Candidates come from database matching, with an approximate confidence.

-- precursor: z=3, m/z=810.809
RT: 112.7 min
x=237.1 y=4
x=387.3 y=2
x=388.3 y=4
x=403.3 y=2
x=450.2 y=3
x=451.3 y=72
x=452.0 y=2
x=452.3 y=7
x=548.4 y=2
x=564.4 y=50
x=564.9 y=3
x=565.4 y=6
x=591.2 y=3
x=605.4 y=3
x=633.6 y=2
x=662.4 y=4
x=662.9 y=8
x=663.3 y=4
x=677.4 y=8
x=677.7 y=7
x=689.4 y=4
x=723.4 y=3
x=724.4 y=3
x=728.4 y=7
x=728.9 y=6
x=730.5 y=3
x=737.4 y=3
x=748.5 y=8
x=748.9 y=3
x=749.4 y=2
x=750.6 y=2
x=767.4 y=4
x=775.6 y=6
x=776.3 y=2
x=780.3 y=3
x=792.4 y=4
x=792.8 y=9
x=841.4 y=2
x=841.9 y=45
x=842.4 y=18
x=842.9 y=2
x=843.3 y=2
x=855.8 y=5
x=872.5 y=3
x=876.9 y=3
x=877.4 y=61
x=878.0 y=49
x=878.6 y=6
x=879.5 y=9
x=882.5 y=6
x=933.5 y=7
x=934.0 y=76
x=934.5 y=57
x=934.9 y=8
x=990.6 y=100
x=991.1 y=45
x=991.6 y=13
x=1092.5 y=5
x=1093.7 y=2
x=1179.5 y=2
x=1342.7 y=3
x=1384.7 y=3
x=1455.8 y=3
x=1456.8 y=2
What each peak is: [(451.3, "y1"), (564.4, "y2"), (677.4, "y3"), (748.5, "y4"), (767.4, "b4"), (882.5, "b5"), (1092.5, "b7"), (1179.5, "b8"), (1342.7, "b9"), (1455.8, "b10"), (728.4, "b10^2"), (792.8, "b11^2"), (841.9, "b12^2"), (877.4, "b13^2"), (934.0, "b14^2"), (990.6, "b15^2"), (730.5, "y4-H2O"), (662.9, "b9-H2O^2"), (1093.7, "b7+i"), (1456.8, "b10+i")]
Rank 1: [+304.2071]-DAYLDPISYLQVALLK[+304.2071] (confidence 99%)
PTMs: a TMTpro tag on the N-terminus and a TMTpro tag on K16
Chemical formula: C102[13C]14H186N20[15N]4O31
Calculated monoisotopic mass: 2429.4067 Da
Explained intensity: 59%
Bonds covered: 11 of 15
Source protein: Phosphoenolpyruvate carboxylase (ppc, A0A291Q9V6)
Organism: Streptomyces formicae
Measured neutral mass: 2429.405 Da
Residues whose order the peaks leave open: D1-L4, P6-I7

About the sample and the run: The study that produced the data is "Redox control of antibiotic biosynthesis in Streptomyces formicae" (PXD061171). The specimen is from Streptomyces formicae. Sample conditions: material: whole-cell biomass; medium: SFM agar; time: 5 days growth. Protein digestion was performed with trypsin. Acquisition: CID on Orbitrap Eclipse. Low-resolution MS/MS; allow 0.5 m/z on fragment masses.